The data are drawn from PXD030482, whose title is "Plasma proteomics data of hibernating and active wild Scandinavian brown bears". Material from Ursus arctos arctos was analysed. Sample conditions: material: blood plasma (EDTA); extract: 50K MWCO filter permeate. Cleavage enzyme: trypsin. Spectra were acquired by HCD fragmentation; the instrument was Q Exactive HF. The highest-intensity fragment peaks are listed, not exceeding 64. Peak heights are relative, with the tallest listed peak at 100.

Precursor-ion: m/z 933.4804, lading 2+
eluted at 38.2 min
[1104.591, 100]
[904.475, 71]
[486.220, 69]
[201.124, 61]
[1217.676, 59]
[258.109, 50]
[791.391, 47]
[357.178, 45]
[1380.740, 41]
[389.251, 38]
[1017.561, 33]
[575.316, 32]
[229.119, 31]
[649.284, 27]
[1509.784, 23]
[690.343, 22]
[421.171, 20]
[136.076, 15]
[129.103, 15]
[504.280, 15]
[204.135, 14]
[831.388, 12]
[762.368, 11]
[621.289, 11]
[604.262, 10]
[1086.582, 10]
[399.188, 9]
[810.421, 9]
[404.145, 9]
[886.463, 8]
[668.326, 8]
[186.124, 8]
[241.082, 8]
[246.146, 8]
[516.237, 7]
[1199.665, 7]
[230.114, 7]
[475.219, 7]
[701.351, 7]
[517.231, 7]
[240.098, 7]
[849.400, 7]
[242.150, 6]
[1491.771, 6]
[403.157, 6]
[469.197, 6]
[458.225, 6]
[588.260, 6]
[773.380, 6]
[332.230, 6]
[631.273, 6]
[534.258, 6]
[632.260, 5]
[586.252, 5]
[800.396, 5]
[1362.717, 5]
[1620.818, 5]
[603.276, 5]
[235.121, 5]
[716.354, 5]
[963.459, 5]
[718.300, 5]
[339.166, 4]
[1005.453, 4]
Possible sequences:
1. DIQEYLSILTDADGKGK	very strong, 99%
Mods: none | Elemental formula: C81H132N20O30 | Backbone bonds with an ion: 14 of 16 | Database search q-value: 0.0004 | Measured neutral mass: 1864.946 Da
Ions assigned: 129.103 y1-H2O, 136.076 imm(Y), 186.124 y2-H2O, 201.124 a2, 204.135 y2, 229.119 b2, 230.114 internal QE-CO, 240.098 internal QE-H2O, 242.150 internal IQ, 258.109 internal QE, 332.230 y3, 339.166 b3-H2O, 357.178 b3, 389.251 y4, 421.171 internal QEY, 458.225 a4, 469.197 b4-NH3, 486.220 b4, 504.280 y5, 534.258 internal IQEY, 575.316 y6, 621.289 a5, 631.273 b5-H2O, 632.260 b5-NH3, 649.284 b5, 690.343 y7, 762.368 b6, 773.380 y8-H2O, 791.391 y8, 810.421 y15-H2O 2+, 831.388 b7-H2O, 849.400 b7, 886.463 y9-H2O, 904.475 y9, 1017.561 y10, 1086.582 y11-H2O, 1104.591 y11, 1199.665 y12-H2O, 1217.676 y12, 1362.717 y13-H2O, 1380.740 y13, 1491.771 y14-H2O, 1509.784 y14, 1620.818 y15-NH3